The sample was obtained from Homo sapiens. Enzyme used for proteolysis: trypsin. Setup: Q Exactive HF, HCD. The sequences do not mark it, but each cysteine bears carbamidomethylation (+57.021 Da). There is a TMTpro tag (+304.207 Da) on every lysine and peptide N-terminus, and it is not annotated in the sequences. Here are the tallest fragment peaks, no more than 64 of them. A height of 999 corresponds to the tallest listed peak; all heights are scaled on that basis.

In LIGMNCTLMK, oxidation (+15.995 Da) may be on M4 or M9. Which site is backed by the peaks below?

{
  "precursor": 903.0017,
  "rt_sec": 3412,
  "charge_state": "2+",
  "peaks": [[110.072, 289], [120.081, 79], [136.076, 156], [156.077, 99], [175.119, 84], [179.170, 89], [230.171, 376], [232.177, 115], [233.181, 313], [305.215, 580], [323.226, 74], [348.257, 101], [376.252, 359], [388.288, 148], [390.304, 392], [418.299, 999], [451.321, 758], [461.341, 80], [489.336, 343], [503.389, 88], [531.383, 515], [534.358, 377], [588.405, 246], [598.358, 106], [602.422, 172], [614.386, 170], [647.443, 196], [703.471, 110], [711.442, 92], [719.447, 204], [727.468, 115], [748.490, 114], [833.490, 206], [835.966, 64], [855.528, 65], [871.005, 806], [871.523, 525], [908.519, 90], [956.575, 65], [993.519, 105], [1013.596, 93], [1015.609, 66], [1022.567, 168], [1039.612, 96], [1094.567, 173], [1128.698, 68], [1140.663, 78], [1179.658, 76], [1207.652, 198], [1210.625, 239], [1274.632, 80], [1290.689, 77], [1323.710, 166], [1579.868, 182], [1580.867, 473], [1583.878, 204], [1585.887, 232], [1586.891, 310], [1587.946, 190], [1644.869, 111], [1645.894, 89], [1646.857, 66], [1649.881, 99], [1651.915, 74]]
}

There is a fit between b4 at 719.447, b5 at 833.490 and b8 at 1207.652 and M9, and none between b4 at 719.447, b5 at 833.490 and b8 at 1207.652 and M4. The modification is placed on M9, which gives LIGMNCTLM(+15.99)K.

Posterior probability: 0.99
Peak annotations: 418.299 = b1; 871.005 = p-CH4SO²⁺; 451.321 = y1; 305.215 = intact tag; 531.383 = b2; 390.304 = a1; 534.358 = y2-CH4SO; 588.405 = b3; 1210.625 = y8-CH4SO; 833.490 = b5; 719.447 = b4; 1207.652 = b8; 647.443 = y3-CH4SO; 1094.567 = b7; 1022.567 = y6-CH4SO; 1323.710 = y9-CH4SO; 748.490 = y4-CH4SO; 598.358 = y2; 993.519 = b6; 711.442 = y3; 908.519 = y5-CH4SO; 503.389 = a2; 1274.632 = y8; 1290.689 = b9-CH4SO; 1179.658 = a8